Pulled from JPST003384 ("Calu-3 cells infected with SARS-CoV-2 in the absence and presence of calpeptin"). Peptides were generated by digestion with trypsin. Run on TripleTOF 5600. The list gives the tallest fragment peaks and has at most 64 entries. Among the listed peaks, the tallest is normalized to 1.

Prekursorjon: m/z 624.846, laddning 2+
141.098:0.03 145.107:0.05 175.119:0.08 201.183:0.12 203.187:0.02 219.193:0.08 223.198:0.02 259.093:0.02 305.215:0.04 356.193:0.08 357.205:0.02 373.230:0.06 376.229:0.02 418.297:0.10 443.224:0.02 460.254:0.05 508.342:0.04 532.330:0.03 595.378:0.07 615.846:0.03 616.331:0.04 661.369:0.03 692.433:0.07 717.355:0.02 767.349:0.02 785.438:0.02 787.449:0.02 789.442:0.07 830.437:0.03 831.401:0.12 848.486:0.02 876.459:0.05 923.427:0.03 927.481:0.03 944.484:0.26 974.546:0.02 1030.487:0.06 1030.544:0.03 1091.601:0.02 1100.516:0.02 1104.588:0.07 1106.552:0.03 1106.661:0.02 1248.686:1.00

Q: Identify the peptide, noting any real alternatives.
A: [iTRAQ8plex]-LNEQSPTR
Match probability: 98%
Other candidates: none close

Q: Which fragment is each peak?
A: y1 (175.119), tag ion (305.215), y3-NH3 (356.193), b1 (418.297), y4-NH3 (443.224), y4 (460.254), b2 (532.330), precursor-H2O^2 (615.846), precursor-NH3^2 (616.331), b3 (661.369), y6 (717.355), b4 (789.442), y7 (831.401), b5 (876.459), precursor (1248.686)

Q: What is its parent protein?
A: Vesicle-trafficking protein SEC22b (SEC22B, O75396), residues 44 to 51.

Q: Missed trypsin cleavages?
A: None.

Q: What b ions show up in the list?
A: b1, b2, b3, b4 and b5.